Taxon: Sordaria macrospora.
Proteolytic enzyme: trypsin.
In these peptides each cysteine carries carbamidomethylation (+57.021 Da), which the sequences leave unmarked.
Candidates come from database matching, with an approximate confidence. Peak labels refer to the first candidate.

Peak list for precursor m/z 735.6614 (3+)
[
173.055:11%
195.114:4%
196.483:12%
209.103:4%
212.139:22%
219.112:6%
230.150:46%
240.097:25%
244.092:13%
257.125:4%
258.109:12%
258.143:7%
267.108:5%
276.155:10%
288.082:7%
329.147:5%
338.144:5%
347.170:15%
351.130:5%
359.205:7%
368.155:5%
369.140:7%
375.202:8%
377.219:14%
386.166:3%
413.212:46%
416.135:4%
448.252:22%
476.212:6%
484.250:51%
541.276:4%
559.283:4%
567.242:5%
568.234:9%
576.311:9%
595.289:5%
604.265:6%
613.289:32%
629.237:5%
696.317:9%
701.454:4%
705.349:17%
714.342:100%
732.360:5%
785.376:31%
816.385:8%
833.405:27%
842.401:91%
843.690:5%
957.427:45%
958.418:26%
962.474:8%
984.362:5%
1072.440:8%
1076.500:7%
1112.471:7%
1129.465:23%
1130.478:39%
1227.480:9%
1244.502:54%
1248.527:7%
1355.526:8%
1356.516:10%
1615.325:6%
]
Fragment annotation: 714.342 is y6; 842.401 is y8; 1244.502 is y12; 484.250 is y4; 413.212 is y3; 230.150 is b2; 957.427 is y9; 613.289 is y5; 785.376 is y7; 833.405 is b7; 240.097 is internal-QE-H2O; 1129.465 is y11; 448.252 is b4; 212.139 is b2-H2O; 705.349 is b6; 347.170 is internal-FAQ; 377.219 is b3; 244.092 is internal-QD; 258.109 is internal-QE; 173.055 is internal-DG; 276.155 is y2; 1227.480 is y12-NH3; 576.311 is b5; 816.385 is b7-NH3; 1072.440 is y10; 1355.526 is y13-NH3; 359.205 is b3-H2O; 1248.527 is b11; 258.143 is y2-H2O; 288.082 is internal-DGD; 1076.500 is b9; 476.212 is internal-FAQE; 219.112 is internal-FA; 338.144 is internal-EAH; 595.289 is y5-H2O; 329.147 is internal-AQE; 368.155 is internal-QEQ-H2O; 267.108 is internal-HE; 559.283 is b5-NH3; 257.125 is internal-QQ; 209.103 is internal-AH; 386.166 is internal-QEQ
Best match: TKFAQEQQDGDDGATEAHEK (99%)
Formula: C90H137N27O38
Calculated mass: 2203.9618 Da
Explained intensity: 81%
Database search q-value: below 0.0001
Protein match: Uncharacterized protein (SMACR_03465, A0A8S8ZXP4)
Protein positions: 462-481